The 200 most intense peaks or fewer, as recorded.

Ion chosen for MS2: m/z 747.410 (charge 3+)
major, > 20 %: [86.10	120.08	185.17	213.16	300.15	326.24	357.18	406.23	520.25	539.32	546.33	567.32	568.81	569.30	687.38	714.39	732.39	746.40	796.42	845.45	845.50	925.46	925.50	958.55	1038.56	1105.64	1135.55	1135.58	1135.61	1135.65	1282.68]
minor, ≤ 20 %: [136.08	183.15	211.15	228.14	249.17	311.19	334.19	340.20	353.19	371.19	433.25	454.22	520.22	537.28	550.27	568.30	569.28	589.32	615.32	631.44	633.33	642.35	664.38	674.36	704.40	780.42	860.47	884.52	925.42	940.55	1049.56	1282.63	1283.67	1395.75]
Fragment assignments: 406.23: y4, 569.30: y5 +Y, 796.42: y7 +NI, 925.46: y8 +E, 1038.56: y9 +I, 1135.61: y10 +P, 568.30: y10^2+, 1282.68: y11 +F, 1395.75: y12 +I, 714.39: y19^3+, 213.16: b2 +VL, 326.24: b3 +L, 546.33: b5 +YG, 958.55: b9, 1105.64: b10 +F, 633.33: y11-NH3^2+, 940.55: b9-H2O, 228.14: int(GLG), 300.15: int(LGE), 357.18: int(IEN), 567.32: int(PIENI), 86.10: imm. L/I, 120.08: imm. F
Possible peptides:
* VLLYGLGEIFPIENIYSATK [confident]
Calculated monoisotopic mass: 2239.2140 Da; Cleavages seen: 12 of 19; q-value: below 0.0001; Protein match: Protein phosphatase EYA3 (EYA3, Q99504); Location: 493-512; Precursor neutral mass: 2239.208 Da

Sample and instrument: Sample organism: Homo sapiens. Experimental condition: material: induced pluripotent stem cells; strain: 32R1-P32. The sample was digested using trypsin. The mass spectrometer was TripleTOF 5600.